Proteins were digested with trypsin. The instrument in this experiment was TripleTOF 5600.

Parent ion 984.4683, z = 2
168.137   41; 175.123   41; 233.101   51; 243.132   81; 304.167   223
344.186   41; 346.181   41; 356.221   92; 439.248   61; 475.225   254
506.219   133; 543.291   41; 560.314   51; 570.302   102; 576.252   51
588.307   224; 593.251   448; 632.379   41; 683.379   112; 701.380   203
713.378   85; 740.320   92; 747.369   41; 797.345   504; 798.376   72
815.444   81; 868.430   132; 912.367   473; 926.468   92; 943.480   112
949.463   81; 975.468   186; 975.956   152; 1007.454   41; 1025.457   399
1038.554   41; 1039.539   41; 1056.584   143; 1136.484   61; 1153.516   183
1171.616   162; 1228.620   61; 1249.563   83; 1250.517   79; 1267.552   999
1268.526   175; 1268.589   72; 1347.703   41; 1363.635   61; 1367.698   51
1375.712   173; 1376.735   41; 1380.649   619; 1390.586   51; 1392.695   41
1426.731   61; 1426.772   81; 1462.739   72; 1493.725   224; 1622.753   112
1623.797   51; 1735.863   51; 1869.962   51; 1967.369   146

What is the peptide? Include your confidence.
TMLELLNQLDGFSSDER (confidence 99%)

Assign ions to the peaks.
243.13 LE internal, 304.17 y2, 346.18 b3, 356.22 LEL internal, 475.23 b4, 506.22 y4, 560.31 a5, 570.30 b5-18, 588.31 b5, 593.25 y5, 683.38 b6-18, 701.38 b6, 740.32 y6, 747.37 y13^2+, 797.35 y7, 815.44 b7, 868.43 y15^2+, 912.37 y8, 926.47 b8-17, 943.48 b8, 975.47 precursor-18^2+, 975.96 precursor-17^2+, 1007.45 y9-18, 1025.46 y9, 1038.55 b9-18, 1039.54 b9-17, 1056.58 b9, 1136.48 y10-17, 1153.52 y10, 1171.62 b10, 1228.62 b11, 1249.56 y11-18, 1250.52 y11-17, 1267.55 y11, 1347.70 a12, 1363.64 y12-17, 1375.71 b12, 1380.65 y12, 1462.74 b13, 1493.73 y13, 1622.75 y14, 1735.86 y15

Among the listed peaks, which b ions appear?
b3, b4, b5, b6, b7, b8, b9, b10, b11, b12 and b13.

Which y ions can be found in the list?
y2, y4, y5, y6, y7, y8, y9, y10, y11, y12, y13, y14 and y15.

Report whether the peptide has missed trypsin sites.
No missed sites.